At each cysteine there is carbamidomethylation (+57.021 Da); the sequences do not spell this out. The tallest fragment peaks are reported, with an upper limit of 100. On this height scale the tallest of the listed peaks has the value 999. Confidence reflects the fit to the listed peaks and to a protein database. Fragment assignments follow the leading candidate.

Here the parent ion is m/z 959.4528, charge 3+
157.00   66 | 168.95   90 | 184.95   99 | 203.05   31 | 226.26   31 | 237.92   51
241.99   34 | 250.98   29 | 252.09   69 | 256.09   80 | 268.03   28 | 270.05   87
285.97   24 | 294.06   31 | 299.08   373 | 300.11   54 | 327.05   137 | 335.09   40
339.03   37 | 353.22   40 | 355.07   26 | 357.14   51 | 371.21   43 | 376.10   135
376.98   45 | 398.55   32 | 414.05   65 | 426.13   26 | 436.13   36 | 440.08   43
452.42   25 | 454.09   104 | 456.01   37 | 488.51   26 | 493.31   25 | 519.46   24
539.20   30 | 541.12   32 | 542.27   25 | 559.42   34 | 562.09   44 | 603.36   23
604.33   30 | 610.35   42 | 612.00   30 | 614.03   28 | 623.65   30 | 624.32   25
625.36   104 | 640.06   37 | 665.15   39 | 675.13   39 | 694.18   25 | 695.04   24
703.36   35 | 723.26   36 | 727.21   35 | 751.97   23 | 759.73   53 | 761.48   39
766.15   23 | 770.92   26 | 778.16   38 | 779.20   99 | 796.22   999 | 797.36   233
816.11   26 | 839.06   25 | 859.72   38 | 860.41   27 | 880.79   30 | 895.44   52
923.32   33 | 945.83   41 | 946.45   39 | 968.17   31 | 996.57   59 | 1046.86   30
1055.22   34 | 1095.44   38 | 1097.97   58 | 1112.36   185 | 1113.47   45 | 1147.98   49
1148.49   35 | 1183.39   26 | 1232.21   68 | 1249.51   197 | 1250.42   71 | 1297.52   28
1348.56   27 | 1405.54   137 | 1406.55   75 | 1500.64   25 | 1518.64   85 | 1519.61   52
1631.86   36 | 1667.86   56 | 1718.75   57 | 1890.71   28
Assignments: y7 (796.22) | a2 (299.08) | y7 iso1 (797.36) | y12 (1249.51) | y11 (1112.36) | b2 (327.05) | y14 (1405.54) | y3 (376.10) | y12(2+) (625.36) | y7-NH3 (779.20) | y15 (1518.64) | b4(2+) (256.09) | y14 iso1 (1406.55) | y12 iso1 (1250.42) | y25(2+) (1232.21) | y1-H2O (157.00) | b3 (414.05) | y20(2+) (996.57) | y17 (1718.75) | y18(2+) (895.44) | y15 iso1 (1519.61) | y23(2+) (1147.98) | y11 iso1 (1113.47) | y3 iso1 (376.98) | y5 (562.09) | y16 (1631.86) | y14(2+) (703.36) | y21(2+) (1046.86) | y13 (1348.56)
Top hit: YYSPATTTTTASLIGVHGSGDPHADNSR
Estimated confidence: 99%
PTMs: none; Molecular formula: C122H186N36O45; Calculated monoisotopic mass: 2875.3373 Da; Matched intensity: 58%; Bonds covered: 17 of 27; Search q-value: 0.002; Neutral mass: 2875.337 Da; Residues the ladder does not order: G18-D21, P22-H23, A24-D25, N26-R28

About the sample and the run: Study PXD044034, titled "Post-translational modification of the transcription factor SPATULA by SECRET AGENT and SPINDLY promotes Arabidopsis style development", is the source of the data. Sampled organism(s): Arabidopsis thaliana. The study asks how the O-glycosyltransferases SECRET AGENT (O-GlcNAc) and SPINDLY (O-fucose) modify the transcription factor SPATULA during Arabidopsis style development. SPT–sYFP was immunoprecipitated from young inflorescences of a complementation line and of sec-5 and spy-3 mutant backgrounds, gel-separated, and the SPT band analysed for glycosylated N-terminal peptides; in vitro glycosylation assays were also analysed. Conditions of this sample: material: inflorescence. Digestion protease: trypsin. The fragmentation method was HCD, and the measurements were made on Orbitrap Fusion. Fragment m/z values are accurate only to about 0.5.